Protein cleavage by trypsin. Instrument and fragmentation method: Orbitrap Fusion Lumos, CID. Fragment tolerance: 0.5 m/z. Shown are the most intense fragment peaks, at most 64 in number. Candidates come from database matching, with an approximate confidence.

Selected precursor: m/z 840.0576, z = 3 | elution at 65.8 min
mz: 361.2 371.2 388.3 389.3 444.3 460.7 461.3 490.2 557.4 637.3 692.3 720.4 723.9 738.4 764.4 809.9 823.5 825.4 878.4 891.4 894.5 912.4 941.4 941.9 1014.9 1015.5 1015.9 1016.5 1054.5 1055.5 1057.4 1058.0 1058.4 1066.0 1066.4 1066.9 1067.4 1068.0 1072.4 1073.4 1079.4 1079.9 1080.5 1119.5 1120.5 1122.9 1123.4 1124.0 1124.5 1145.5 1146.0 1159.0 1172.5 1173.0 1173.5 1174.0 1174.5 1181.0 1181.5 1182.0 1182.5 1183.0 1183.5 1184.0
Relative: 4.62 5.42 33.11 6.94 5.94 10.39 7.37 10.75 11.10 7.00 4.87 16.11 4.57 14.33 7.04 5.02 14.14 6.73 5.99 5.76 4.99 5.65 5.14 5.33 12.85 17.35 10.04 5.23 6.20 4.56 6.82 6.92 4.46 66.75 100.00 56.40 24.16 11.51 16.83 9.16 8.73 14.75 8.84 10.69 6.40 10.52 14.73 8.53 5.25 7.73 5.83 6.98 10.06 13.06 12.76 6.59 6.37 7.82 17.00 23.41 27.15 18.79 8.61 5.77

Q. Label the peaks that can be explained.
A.
- b16++, 1066.4
- y3, 388.3
- y17++, 1015.5
- b7, 1072.4
- b4-H2O or y18+++, 720.4
- y18++, 1079.9
- b17++, 1123.4
- b4, 738.4
- b18++, 1173.0
- b2, 490.2
- y9-NH3, 1119.5
- y7++, 460.7
- b7 M+1, 1073.4
- y6, 764.4
- b3, 637.3
- y3 M+1, 389.3
- b5, 825.4
- y9-NH3 M+1, 1120.5
- b7-H2O, 1054.5
- b6, 912.4
- y3-NH3, 371.2
- y16++, 941.4
- b6-H2O, 894.5
- b1, 361.2
- y12++, 723.9
- b7-H2O M+1, 1055.5

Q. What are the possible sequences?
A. (tmt)-MEFTSSC(cam)PNVSERNFDNVR (almost certain)

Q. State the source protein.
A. Beta-crystallin A3 (CRYBA1, P11843, Bos taurus), residues 46 to 64.

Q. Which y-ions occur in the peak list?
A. y3, y6, y7, y12, y16, y17 and y18.

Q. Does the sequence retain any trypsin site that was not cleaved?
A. 1, C-terminal to R13.